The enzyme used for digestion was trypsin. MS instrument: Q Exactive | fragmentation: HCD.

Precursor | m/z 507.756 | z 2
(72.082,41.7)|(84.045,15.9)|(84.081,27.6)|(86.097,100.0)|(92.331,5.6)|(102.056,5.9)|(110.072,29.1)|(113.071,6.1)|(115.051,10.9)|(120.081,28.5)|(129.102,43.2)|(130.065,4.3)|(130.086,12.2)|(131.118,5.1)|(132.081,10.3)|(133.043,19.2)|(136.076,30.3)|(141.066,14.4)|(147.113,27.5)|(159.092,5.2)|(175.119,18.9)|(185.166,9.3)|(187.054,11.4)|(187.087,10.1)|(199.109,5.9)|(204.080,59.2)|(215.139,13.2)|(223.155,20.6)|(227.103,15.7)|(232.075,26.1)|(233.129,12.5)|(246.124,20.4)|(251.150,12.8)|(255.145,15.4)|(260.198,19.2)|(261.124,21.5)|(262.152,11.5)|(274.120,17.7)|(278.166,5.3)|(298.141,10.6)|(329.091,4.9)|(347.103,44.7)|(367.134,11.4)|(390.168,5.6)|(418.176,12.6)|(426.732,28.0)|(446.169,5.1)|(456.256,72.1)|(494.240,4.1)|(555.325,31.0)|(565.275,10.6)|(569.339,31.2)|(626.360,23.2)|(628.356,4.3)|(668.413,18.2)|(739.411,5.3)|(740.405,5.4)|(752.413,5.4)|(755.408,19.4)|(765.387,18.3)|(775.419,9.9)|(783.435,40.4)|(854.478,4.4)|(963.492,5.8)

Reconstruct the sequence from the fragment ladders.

Given a precursor m/z of 507.756 and a charge of 2+, the neutral mass equals 1013.497 Da.

y series (read from the C-terminus; start 19.018, water plus a proton):
y1 175.119: +156.101 = R
y(n) 456.256: +281.137 = residues not identified by this step
y(n) 569.339: +113.083 = L/I
y(n) 668.413: +99.074 = V
y(n) 783.435: +115.022 = D
y(n) 854.478: +71.043 = A
Difference between MH+ and the last y ion: 160.03 = C(+57.02)

The b series is read from the N-terminus and starts from a proton (1.007):
b2 232.075: +231.068 = a gap (could be A + C(+57.02), in either order)
b3 347.103: +115.028 = D
b4 446.169: +99.066 = V

Sequence with mass gaps: C[+57.0215]ADVL{281.137}R. Each L may be isoleucine.

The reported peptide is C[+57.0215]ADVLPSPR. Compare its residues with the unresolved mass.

The gap of 281.137 is PSP, calculated 281.138.
The peptide's calculated mass is 1013.496 Da.

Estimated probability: 0.99
Matched peaks:
V immonium 72.082
L/I immonium 86.097
a1 133.043
y1 175.119
a2 204.080
b2 232.075
y2-NH3 255.145
b3-H2O 329.091
b3 347.103
a4 418.176
b4 446.169
y4 456.256
y5 569.339
y6 668.413
y7 783.435
y8 854.478